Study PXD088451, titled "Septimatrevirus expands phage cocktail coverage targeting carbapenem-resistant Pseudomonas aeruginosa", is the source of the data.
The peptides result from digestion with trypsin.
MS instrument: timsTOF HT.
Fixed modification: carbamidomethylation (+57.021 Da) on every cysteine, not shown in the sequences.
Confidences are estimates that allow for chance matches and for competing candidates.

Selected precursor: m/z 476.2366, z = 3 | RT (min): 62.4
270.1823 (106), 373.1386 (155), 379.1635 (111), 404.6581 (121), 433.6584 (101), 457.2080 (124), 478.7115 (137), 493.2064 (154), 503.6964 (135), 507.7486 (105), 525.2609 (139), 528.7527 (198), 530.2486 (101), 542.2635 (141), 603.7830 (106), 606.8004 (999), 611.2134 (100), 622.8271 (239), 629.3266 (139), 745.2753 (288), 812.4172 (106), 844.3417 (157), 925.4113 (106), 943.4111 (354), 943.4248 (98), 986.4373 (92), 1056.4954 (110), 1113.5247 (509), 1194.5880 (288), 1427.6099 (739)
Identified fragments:
| m/z | ion |
|---|---|
| 745.2753 | y(7) |
| 373.1386 | y(7)++ |
| 844.3417 | y(8) +V |
| 943.4111 | y(9) +V |
| 1056.4954 | y(10) +L |
| 528.7527 | y(10)++ |
| 1113.5247 | y(11) +G |
| 606.8004 | y(12)++ +V |
| 925.4113 | y(9)-H2O |
| 1194.5880 | y(12)-H2O |
| 270.1823 | int VGL |
Rank 1: DVVGLVVAM[Oxidation]PDGSK + an aluminium ion in place of three protons (+23.958 Da) (site open)
Probability: 0.40
Not ruled out: none
Observed mass: 1425.688 Da